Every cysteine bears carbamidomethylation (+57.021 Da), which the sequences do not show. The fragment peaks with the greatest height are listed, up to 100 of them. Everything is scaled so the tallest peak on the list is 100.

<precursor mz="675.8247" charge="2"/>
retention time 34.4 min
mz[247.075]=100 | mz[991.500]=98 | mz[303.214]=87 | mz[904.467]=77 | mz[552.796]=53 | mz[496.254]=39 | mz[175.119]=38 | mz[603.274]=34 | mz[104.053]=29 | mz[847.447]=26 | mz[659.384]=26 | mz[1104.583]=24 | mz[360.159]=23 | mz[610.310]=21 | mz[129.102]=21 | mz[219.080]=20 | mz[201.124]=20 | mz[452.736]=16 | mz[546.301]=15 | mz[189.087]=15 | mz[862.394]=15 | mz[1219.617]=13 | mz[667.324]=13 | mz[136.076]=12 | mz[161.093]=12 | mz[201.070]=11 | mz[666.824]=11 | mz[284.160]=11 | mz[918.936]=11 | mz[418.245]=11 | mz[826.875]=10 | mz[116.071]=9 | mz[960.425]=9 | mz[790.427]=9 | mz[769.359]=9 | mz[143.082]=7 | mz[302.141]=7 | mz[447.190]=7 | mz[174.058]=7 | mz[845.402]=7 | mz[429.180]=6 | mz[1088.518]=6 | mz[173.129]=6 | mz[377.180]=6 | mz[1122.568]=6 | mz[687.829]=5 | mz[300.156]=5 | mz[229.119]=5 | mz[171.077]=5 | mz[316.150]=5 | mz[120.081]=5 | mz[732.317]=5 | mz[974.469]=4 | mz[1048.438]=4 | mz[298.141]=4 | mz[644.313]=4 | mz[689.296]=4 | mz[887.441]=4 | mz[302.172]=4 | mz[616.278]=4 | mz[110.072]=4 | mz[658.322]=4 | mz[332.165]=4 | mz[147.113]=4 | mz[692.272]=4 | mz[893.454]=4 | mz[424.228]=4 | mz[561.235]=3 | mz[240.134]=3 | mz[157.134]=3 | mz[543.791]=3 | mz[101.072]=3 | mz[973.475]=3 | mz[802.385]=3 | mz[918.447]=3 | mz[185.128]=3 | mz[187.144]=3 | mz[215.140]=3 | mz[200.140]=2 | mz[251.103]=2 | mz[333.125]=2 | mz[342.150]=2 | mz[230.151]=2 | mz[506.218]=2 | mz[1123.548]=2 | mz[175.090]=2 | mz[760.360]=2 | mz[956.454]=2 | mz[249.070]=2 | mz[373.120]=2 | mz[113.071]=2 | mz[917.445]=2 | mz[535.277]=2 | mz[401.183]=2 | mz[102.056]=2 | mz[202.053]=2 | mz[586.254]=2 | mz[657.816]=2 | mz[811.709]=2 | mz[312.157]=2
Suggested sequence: MDLSGGMLQDKR
Estimated confidence: 90%
PTMs: none; Elemental formula: C54H95N17O19S2; Theoretical neutral mass: 1349.6432 Da; Mass error: -6.1 ppm; Share of listed intensity explained: 71%; Cleavages seen: 11 of 11; Protein match: Trinucleotide repeat-containing gene 6A protein (TNRC6A, Q8NDV7); Location: 1227-1238; Organism: Homo sapiens; Measured neutral mass: 1349.635 Da; Stretches of unproven order: none
Peak assignments: 101.072 [imm(Q)], 104.053 [imm(M)], 173.129 [internal LS-CO], 175.119 [y1], 201.124 [internal LS], 219.080 [a2], 229.119 [internal DL], 247.075 [b2], 298.141 [internal DLS-H2O], 303.214 [y2], 316.150 [internal DLS], 332.165 [a3], 333.125 [internal SGGM], 342.150 [b3-H2O], 360.159 [b3], 418.245 [y3], 424.228 [y7++], 429.180 [b4-H2O], 447.190 [b4], 452.736 [y8++], 496.254 [y9++], 543.791 [y10-H2O++], 546.301 [y4], 552.796 [y10++], 561.235 [b6], 610.310 [y11++], 659.384 [y5], 666.824 [parent-H2O++], 667.324 [parent-H2O++ isotope], 692.272 [b7], 790.427 [y6], 847.447 [y7], 887.441 [y8-NH3], 904.467 [y8], 974.469 [y9-NH3], 991.500 [y9], 1048.438 [b10], 1104.583 [y10], 1219.617 [y11]

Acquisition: Sample origin: Homo sapiens. Conditions of this sample: strain: HEK293T; medium: DMEM with 10% fetal calf serum and 2 mM glutamine; method: Q Exactive, HCD, label-free. Peptides were generated by digestion with trypsin. The experiment used HCD for fragmentation.